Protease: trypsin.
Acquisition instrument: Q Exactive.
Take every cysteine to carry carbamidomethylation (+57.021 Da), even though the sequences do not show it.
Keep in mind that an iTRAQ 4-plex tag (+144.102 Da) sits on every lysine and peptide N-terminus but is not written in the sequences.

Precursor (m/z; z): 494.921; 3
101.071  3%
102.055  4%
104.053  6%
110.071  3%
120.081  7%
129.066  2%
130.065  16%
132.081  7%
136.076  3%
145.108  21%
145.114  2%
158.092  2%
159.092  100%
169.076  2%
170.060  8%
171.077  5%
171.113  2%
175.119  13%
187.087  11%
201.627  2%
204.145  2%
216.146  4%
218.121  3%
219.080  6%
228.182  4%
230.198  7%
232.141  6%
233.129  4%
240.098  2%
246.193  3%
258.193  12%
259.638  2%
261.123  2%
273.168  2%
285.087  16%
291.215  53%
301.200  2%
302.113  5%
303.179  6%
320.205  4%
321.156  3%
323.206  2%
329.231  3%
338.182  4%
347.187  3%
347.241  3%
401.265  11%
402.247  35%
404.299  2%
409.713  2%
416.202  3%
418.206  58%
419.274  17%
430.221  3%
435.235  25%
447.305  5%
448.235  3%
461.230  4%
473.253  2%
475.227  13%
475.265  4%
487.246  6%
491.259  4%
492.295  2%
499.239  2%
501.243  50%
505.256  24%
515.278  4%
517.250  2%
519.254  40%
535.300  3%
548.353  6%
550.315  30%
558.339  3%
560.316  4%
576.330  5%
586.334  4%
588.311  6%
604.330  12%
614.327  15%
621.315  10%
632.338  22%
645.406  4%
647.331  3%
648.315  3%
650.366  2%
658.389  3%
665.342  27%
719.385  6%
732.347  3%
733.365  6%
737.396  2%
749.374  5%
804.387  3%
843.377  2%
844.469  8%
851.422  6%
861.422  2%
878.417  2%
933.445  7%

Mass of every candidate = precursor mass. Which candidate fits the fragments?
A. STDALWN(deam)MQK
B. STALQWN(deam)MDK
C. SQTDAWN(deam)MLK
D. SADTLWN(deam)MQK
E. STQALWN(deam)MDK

D, that is, SADTLWN(deam)MQK. b and y ions matched: 9 for A, 2 for B, 4 for C, 11 for D and 2 for E.

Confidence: firm, 99%
Explained peaks:
imm(Q) 101.071
imm(M) 104.053
whole tag 145.108
imm(W) 159.092
y2-NH3²⁺ 201.627
a1 204.145
b1 232.141
y1 291.215
int. WN(deam) 302.113
b2 303.179
y2-H2O 401.265
y2-NH3 402.247
b3 418.206
y2 419.274
a4 491.259
b4-H2O 501.243
b4 519.254
y3 550.315
b5-H2O 614.327
b5 632.338
y4-H2O 647.331
y4-NH3 648.315
y4 665.342
y5 851.422
b7 933.445